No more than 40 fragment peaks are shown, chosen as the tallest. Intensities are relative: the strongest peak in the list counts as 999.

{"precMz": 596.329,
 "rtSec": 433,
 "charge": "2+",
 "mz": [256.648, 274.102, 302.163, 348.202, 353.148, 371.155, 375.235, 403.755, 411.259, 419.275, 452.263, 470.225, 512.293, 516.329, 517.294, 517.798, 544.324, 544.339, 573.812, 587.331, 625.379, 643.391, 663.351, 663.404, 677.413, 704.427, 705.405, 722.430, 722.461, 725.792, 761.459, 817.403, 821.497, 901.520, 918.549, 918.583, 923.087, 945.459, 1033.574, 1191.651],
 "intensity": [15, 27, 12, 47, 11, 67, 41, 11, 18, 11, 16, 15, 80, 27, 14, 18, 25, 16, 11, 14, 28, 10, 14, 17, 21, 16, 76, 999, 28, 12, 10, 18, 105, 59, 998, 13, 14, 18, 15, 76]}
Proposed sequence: [Carbamidomethyl]-TDPVPLHVTR, 0.85
Mods: carbamidomethylation on the N-terminus; Chemical formula: C52H86N16O16; Bonds covered: 7 of 9; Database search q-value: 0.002; From protein: Cilia- and flagella-associated protein 91 (Cfap91, Q8BRC6); Taxon: Mus musculus; Observed mass: 1190.643 Da; Residues whose order the peaks leave open: V8-R10
Peaks accounted for:
| m/z | ion |
|---|---|
| 274.102 | b2 |
| 348.202 | internal PLH |
| 353.148 | b3-H2O |
| 371.155 | b3 |
| 375.235 | y3 |
| 411.259 | y7(2+) |
| 470.225 | b4 |
| 512.293 | y4 |
| 517.294 | y9(2+) |
| 517.798 | y9(2+)+i |
| 544.324 | internal PVPLH |
| 587.331 | precursor-H2O(2+) |
| 625.379 | y5 |
| 643.391 | internal PVPLHV |
| 704.427 | y6-H2O |
| 705.405 | y6-NH3 |
| 722.430 | y6 |
| 821.497 | y7 |
| 901.520 | y8-NH3 |
| 918.549 | y8 |
| 1033.574 | y9 |
| 1191.651 | precursor |

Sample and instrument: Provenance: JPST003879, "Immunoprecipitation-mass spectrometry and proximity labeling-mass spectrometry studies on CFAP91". Organism of origin: Mus musculus. Sample details: method: nanoLC-MS/MS, timsTOF Pro. The sample was digested using trypsin.